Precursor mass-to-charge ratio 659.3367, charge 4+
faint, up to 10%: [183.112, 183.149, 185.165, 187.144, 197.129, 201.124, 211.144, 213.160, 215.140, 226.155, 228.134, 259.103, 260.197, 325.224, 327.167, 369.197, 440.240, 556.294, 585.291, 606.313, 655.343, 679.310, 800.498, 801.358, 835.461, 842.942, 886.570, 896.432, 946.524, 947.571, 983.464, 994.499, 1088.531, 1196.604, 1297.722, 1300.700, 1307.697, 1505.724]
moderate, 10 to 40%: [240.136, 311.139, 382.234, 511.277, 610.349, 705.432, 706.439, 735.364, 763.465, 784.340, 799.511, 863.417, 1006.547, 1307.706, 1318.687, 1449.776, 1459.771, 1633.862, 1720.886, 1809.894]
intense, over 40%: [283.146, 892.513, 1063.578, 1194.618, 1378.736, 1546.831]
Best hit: YFATFGNLSSPAAIMGNPK(cam)VAAHGR
Match confidence: leaning
Other candidates: none close
Fragment matches:
1546.831 → y15
1194.618 → y11
892.513 → y8
1063.578 → y10
1378.736 → y13
283.146 → a2
511.277 → y5
1449.776 → y14
240.136 → int PAA
311.139 → b2
1633.862 → y16
610.349 → y6
1720.886 → y17
784.340 → b7-NH3
1006.547 → y9
983.464 → b9-H2O
201.124 → int LS
1307.697 → y12
440.240 → y4
801.358 → b7
896.432 → b8-H2O
327.167 → int SPAA
369.197 → y3
994.499 → y20-NH3²⁺
183.112 → int LS-H2O
228.134 → int NL

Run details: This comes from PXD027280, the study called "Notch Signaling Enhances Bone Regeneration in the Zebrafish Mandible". Species of origin: Danio rerio. Sample details: material: regenerating mandible tissue. The proteins were cleaved with trypsin. Note that the instrument was Q Exactive HF. Charge deconvolution was applied to those fragments whose charge was readable.